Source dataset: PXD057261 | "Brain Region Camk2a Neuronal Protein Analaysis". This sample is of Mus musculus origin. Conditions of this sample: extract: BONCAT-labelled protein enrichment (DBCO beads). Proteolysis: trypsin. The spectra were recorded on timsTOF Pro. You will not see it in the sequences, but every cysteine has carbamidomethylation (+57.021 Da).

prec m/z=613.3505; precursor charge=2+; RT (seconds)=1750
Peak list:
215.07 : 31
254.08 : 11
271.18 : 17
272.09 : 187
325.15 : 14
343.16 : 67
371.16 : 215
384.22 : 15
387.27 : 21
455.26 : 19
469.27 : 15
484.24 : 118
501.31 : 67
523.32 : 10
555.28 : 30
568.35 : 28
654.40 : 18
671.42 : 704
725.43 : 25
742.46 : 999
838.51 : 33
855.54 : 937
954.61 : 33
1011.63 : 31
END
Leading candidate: (+27.99)-DAGVIAGLNVLR [high]
Calculated mass: 1224.6826 Da
Mass error: +3.1 ppm
Bonds covered: 7 of 11
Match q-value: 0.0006
Order not fixed by the main ion series: D1-A2, G7-L8, V10-R12
Ions assigned:
215.07 → b2
254.08 → b3-H2O
271.18 → y2-NH3
272.09 → b3
343.16 → a4
371.16 → b4
384.22 → GLNV internal
387.27 → y3
484.24 → b5
501.31 → y4
555.28 → b6
654.40 → y6-NH3
671.42 → y6
725.43 → y7-NH3
742.46 → y7
838.51 → y8-NH3
855.54 → y8
954.61 → y9
1011.63 → y10